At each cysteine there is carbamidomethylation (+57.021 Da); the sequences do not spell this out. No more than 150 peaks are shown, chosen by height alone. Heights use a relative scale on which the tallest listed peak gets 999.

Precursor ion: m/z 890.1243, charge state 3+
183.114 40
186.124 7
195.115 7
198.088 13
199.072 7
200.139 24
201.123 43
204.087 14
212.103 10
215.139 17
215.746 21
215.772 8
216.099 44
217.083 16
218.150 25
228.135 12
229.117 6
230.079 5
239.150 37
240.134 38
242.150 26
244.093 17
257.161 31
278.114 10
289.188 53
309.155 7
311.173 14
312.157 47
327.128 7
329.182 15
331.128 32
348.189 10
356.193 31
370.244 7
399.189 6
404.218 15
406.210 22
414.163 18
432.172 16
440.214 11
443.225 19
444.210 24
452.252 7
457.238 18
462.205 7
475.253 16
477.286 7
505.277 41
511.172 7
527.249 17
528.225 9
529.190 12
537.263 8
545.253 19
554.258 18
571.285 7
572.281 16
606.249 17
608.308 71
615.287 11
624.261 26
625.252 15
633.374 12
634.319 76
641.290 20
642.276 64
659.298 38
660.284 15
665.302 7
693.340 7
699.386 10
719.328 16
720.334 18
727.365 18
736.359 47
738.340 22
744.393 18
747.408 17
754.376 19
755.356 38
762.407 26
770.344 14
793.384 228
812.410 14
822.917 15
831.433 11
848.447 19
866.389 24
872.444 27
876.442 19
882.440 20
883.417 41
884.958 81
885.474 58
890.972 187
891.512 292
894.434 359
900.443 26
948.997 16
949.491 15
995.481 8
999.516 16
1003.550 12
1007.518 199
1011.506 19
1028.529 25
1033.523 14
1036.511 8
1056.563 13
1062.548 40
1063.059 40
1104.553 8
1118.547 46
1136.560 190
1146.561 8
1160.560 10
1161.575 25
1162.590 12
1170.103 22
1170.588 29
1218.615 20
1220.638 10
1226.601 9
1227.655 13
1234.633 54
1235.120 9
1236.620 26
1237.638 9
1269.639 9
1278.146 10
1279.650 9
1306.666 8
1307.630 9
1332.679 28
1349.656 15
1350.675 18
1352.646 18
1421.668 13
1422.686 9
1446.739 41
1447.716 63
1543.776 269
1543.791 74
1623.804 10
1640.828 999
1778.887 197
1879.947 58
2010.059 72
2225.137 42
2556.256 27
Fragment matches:
m/z 218.150: y2 +AK
m/z 289.188: y3 +A
m/z 404.218: y4 +D
m/z 608.308: y6 +GF
m/z 736.359: y7 +Q
m/z 793.384: y8 +G
m/z 894.434: y9 +T
m/z 1007.518: y10 +I
m/z 1136.560: y11 +E
m/z 1349.656: y13 +NV
m/z 1446.739: y14 +P
m/z 1543.776: y15 +P
m/z 1640.828: y16 +P
m/z 884.958: y17^2+ +K
m/z 948.997: y18^2+ +Q
m/z 2010.059: y19 +L
m/z 1062.548: y20^2+ +N
m/z 2225.137: y21 +T
m/z 1170.103: y22^2+ +N
m/z 1234.633: y23^2+ +E
m/z 1278.146: y24^2+ +S
m/z 201.123: b2 +IS
m/z 444.210: b4 +EN
m/z 545.253: b5 +T
m/z 659.298: b6 +N
m/z 900.443: b8 +LQ
m/z 1028.529: b9 +K
m/z 831.433: b15^2+
m/z 200.139: y2-H2O
m/z 719.328: y7-NH3
m/z 1118.547: y11-H2O
m/z 1218.615: y12-NH3
m/z 1623.804: y16-NH3
m/z 812.410: y16-NH3^2+
m/z 876.442: y17-NH3^2+
m/z 1879.947: y18-NH3
m/z 1104.553: y21-NH3^2+
m/z 1161.575: y22-NH3^2+
m/z 1269.639: y24-NH3^2+
m/z 183.114: b2-H2O
m/z 312.157: b3-H2O
m/z 527.249: b5-H2O
m/z 528.225: b5-NH3
m/z 641.290: b6-H2O
m/z 642.276: b6-NH3
m/z 754.376: b7-H2O
m/z 755.356: b7-NH3
m/z 882.440: b8-H2O
m/z 883.417: b8-NH3
m/z 1011.506: b9-NH3
m/z 822.917: b15-NH3^2+
m/z 872.444: a8
m/z 198.088: int NT-H2O
m/z 199.072: int SE-H2O
m/z 212.103: int PN
m/z 215.139: int IT
m/z 216.099: int NT
m/z 217.083: int SE
m/z 228.135: int NL
m/z 229.117: int VE
m/z 242.150: int LQ
m/z 244.093: int EN
m/z 257.161: int QK
m/z 309.155: int PPN
m/z 311.173: int PNV
m/z 329.182: int TNL
m/z 356.193: int NLQ
m/z 370.244: int LQK
m/z 406.210: int PPPN
m/z 432.172: int SENT
m/z 440.214: int PNVE
m/z 443.225: int NTNL
m/z 457.238: int TNLQ
m/z 505.277: int PPPNV
m/z 537.263: int PPNVE
m/z 634.319: int PPPNVE
m/z 949.491: y18^2+ M+1
m/z 1063.059: y20^2+ M+1
Likeliest peptide: ISENTNLQKPPPNVEITGQGFDAAK [very high]
Molecular formula: C116H186N32O40; Theoretical neutral mass: 2667.3504 Da; Mass error: +0.2 ppm; Cleavages seen: 21 of 24; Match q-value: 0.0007; Species: Danio rerio; Measured neutral mass: 2667.351 Da; Order not shown by the fragments: N13-V14, G20-F21, A24-K25

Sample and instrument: Sample: Danio rerio. Sample conditions: material: regenerating mandible tissue. Peptides were generated by digestion with trypsin. The spectra were recorded on Q Exactive HF. Fragment peaks have been charge-reduced to 1+ wherever their charge could be determined.